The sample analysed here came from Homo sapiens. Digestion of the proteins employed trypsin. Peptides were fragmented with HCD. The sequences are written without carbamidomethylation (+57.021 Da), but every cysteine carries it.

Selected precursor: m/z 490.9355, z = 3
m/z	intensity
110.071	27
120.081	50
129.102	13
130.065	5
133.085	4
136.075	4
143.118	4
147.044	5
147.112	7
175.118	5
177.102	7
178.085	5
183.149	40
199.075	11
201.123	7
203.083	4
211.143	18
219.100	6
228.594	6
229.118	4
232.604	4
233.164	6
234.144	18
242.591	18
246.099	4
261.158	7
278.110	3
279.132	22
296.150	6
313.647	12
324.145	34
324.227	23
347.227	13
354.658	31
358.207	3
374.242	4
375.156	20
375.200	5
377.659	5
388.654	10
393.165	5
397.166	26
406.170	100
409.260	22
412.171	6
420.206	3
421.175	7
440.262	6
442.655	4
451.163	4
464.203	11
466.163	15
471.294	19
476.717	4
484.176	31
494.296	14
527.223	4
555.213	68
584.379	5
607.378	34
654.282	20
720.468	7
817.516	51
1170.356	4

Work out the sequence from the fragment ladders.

Neutral mass 1469.785 Da (precursor m/z 490.9355, 3+).

Starting from water plus a proton (19.018), the y series reads from the C-terminus:
y1 147.112: +128.094 = K
y2 234.144: +87.032 = S
y3 347.227: +113.083 = L/I
y4 494.296: +147.069 = F
y5 607.378: +113.082 = L/I
y6 720.468: +113.090 = L/I
y7 817.516: +97.048 = P
Remainder from the last y ion to MH+: 653.28 = a gap, left open

For the b series, read from the N-terminus and start from a proton (1.007):
b2 324.145: +323.138 = a gap that fits H + W (order open)
b3 484.176: +160.031 = C(+57.02)
b4 555.213: +71.037 = A
b5 654.282: +99.069 = V

The steps fix <gap 323.138>CAVPLLFLSK, where a mass stands for residues that they leave open. I and L are not distinguished.

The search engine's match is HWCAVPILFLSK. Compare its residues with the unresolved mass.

HW weighs 323.138, for the gap of 323.138.
Total: 1469.785 Da calculated, 1469.785 Da from the precursor.

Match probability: 99%
Fragment assignments: 555.213 [b4]; 817.516 [y7]; 120.081 [Imm-F]; 183.149 [internal PI-CO]; 324.145 [b2]; 607.378 [y5]; 484.176 [b3]; 110.071 [Imm-H]; 324.227 [internal PIL]; 409.260 [y7²⁺]; 654.282 [b5]; 471.294 [internal PILF]; 242.591 [b3²⁺]; 211.143 [internal PI]; 234.144 [y2]; 466.163 [b3-H2O]; 494.296 [y4]; 129.102 [y1-H2O]; 347.227 [y3]; 147.112 [y1]; 720.468 [y6]; 201.123 [internal LS]; 261.158 [internal LF]; 296.150 [a2]; 233.164 [internal LF-CO]; 584.379 [internal PILFL]; 374.242 [internal ILF]; 278.110 [b4²⁺]